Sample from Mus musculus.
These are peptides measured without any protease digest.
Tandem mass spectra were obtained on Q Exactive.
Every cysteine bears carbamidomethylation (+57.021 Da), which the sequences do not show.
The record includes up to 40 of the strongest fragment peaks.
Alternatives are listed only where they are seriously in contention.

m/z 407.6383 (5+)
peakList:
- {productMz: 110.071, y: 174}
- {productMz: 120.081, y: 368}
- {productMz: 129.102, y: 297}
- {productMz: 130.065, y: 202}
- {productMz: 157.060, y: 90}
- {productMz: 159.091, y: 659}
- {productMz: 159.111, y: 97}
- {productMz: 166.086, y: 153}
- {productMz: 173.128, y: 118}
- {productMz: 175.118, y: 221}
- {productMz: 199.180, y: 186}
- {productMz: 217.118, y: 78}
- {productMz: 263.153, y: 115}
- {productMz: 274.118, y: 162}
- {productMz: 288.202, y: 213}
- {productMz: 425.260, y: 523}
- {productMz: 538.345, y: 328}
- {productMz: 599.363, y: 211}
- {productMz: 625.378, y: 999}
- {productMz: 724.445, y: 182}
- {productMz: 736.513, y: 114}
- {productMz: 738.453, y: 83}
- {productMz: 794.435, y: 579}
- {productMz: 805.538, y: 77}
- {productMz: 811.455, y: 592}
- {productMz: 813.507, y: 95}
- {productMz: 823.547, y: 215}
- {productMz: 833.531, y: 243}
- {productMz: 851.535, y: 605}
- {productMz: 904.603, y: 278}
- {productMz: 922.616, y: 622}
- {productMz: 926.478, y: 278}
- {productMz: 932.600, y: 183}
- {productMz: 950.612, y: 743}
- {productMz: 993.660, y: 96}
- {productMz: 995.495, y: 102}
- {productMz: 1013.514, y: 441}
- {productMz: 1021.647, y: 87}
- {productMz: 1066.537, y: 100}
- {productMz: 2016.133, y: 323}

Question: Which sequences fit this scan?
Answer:
1. ILRKPGVSVASDWSIHLR (confidence 0.99)

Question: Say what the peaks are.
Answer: y1 = 175.118, y2 = 288.202, y3 = 425.260, y4 = 538.345, y5 = 625.378, y6 = 811.455, y7 = 926.478, y8 = 1013.514, b9 = 950.612, b10 = 1021.647, y6-NH3 = 794.435, y8-H2O = 995.495, y9-H2O = 1066.537, b8-H2O = 833.531, b9-H2O = 932.600, a2 = 199.180, a9 = 922.616, a10 = 993.660, internal-WS = 274.118, Imm-H = 110.071, Imm-W = 159.091

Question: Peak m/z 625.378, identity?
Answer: The peak at m/z 625.378 comes from y5, that is, the last 5 residues (SIHLR), charge 1+.

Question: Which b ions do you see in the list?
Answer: b9 and b10.